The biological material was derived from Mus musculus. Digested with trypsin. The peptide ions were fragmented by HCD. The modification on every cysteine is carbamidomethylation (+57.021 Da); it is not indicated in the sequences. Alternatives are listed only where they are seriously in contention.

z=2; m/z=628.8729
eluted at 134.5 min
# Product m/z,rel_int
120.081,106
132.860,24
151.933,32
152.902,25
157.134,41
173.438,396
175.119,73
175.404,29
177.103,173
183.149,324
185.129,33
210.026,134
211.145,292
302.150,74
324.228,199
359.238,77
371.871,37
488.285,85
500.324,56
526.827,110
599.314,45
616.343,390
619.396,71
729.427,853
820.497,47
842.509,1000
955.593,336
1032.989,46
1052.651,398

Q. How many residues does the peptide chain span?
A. 11 amino acid residues.

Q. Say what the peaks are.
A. 175.119 is y1 +R, 359.238 is y3 +AL, 488.285 is y4 +E, 616.343 is y5 +Q, 729.427 is y6 +L, 842.509 is y7 +L, 955.593 is y8 +L, 1052.651 is y9 +P, 526.827 is y9(2+), 302.150 is b3 +GFP, 599.314 is y5-17, 177.103 is a2, 157.134 is internal AL-28, 183.149 is internal PL-28, 185.129 is internal AL, 211.145 is internal PL, 324.228 is internal PLL, 120.081 is F immonium

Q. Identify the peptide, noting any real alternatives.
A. {"GFPLLLQEALR": "99%"}

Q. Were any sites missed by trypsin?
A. None.

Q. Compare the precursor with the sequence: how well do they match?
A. Calculated m/z: 628.8717; error: +1.9 ppm.

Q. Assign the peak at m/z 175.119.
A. The peak at m/z 175.119 comes from y1, that is, the last residue (R), charge 1+.